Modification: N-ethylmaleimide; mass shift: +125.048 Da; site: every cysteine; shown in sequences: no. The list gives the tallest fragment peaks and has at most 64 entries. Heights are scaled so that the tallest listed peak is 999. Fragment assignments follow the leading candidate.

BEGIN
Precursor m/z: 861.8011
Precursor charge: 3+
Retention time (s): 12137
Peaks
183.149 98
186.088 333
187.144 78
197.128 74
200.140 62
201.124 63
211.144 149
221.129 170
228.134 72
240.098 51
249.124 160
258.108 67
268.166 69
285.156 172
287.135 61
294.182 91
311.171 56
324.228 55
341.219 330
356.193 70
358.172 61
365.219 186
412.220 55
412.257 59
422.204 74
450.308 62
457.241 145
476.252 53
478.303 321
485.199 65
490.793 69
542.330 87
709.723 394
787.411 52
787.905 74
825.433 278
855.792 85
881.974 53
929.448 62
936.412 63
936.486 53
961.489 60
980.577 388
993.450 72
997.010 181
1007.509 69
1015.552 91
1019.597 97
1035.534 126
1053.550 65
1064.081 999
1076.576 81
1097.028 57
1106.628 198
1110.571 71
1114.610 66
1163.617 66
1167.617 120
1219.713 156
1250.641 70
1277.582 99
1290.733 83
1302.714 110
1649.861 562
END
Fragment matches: b2 186.088, internal PVA 268.166, b3 285.156, internal PPV 294.182, b4 356.193, internal PPVA 365.219, b5 457.241, internal PPVAI 478.303, y13 2+ 825.433, prec-H2O 3+ 855.792, y14 2+ 881.974, y6 936.486, y17 2+ 1015.552, y18 2+ 1064.081, y19 2+ 1114.610, y10 1302.714, y13 1649.861
Call: GQVATPPVAIPYSPVVAHWFYKR
Reliability: 90%
Mods: none
Formula: C125H183N31O29
Calculated mass: 2582.3798 Da
Precursor error: +0.6 ppm
Explained intensity: 43%
Bonds covered: 9 of 22
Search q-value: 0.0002
Measured neutral mass: 2582.381 Da
Order not fixed by the main ion series: G1-Q2, P7-A9, P11-S13, P14-A17, H18-R23
Another precursor seems to contribute: SDQTALSFIYLAAPPK (2+), giving y3 341.219, y4 412.257, y9 1019.597, y10 1106.628, y11 1219.713

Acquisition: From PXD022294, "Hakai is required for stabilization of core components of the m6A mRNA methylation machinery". The biological material was derived from Drosophila melanogaster. Experimental condition: strain: S2R+; material: cells; genotype: control knockdown (lacZ dsRNA). Peptides were generated by digestion with trypsin. Which instrument and fragmentation? Q Exactive Plus and HCD.